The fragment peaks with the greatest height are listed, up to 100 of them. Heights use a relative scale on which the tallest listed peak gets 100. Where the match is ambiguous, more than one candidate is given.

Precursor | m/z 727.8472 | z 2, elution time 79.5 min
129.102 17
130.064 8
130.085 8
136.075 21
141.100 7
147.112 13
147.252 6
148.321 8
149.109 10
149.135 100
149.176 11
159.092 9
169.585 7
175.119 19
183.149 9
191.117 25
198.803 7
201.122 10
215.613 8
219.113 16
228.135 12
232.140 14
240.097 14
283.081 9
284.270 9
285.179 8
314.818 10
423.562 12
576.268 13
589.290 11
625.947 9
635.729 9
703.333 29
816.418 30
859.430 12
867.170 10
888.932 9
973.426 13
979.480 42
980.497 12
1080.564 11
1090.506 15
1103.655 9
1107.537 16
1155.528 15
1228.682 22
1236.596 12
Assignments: {"175.119": "y1+ +R", "232.140": "y2+ +G", "589.290": "y5+ +LED", "703.333": "y6+ +N", "816.418": "y7+ +L", "1107.537": "y9+ +QY", "1236.596": "y10+ +E", "219.113": "b2+ +AF", "979.480": "b8+", "1090.506": "b9-H2O+", "191.117": "a2+", "136.075": "immonium Y"}
Sequences that fit:
#1 AFEQYLNLEDGR (99%)
Modifications: none; Precursor mass error: -2.7 ppm; Bond coverage: 8 of 11; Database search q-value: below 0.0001; From protein: TBC1 domain family member 7 (TBC1D7, Q9P0N9); Neutral mass: 1453.680 Da

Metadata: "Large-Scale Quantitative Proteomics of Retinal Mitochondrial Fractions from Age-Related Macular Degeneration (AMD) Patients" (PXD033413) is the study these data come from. The origin of the sample is Homo sapiens. Sample conditions: material: retinal pigment epithelium, organelle-enriched fraction; clinical group: no AMD (Minnesota Grading System stage 1). The proteins underwent trypsin digestion. The experiment used Orbitrap Fusion Lumos as its mass spectrometer.